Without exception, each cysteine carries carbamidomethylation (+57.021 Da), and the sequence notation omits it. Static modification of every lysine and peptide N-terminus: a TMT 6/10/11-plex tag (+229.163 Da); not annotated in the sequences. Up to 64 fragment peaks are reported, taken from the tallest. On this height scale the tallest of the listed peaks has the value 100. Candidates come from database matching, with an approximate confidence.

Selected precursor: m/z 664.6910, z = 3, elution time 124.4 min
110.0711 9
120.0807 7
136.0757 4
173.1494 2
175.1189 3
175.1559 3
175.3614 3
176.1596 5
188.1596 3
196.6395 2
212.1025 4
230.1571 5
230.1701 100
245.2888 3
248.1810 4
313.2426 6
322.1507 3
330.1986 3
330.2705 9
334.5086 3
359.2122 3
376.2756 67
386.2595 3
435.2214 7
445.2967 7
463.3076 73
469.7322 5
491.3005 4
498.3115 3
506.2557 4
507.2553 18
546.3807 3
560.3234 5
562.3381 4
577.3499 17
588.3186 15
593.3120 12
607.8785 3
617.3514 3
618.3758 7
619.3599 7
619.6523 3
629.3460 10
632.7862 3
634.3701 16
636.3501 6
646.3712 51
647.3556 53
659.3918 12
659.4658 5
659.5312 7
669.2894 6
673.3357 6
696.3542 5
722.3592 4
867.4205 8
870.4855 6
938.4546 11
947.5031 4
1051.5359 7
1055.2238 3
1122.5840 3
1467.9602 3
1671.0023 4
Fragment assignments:
ion	m/z
F immonium	120.0807
whole tag	230.1701
y4++	330.1986
y1	376.2756
y2	491.3005
y3	562.3381
y4	659.3918
b4	696.3542
b6	867.4205
y6	870.4855
b7	938.4546
b8	1051.5359
b9	1122.5840
Match: DGFFGNALAPNPADK 0.99
Modifications: only the fixed ones
Formula: C85[13C]8H140N20[15N]2O26
Mass error: -0.3 ppm
Bond coverage: 9 of 14
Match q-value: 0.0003
Organism: Felis catus
Residues whose order the peaks leave open: D1-F4, G5-N6, P10-N11

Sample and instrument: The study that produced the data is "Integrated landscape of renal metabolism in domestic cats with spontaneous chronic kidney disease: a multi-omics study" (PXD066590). The biological source of the sample is Felis catus. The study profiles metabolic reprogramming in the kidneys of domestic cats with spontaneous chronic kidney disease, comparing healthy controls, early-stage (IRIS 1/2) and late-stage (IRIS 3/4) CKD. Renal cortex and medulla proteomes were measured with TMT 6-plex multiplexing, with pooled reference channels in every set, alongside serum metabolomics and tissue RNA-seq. Recorded for this sample: material: kidney medulla. Proteolysis: trypsin. The instrument was Orbitrap Fusion Lumos.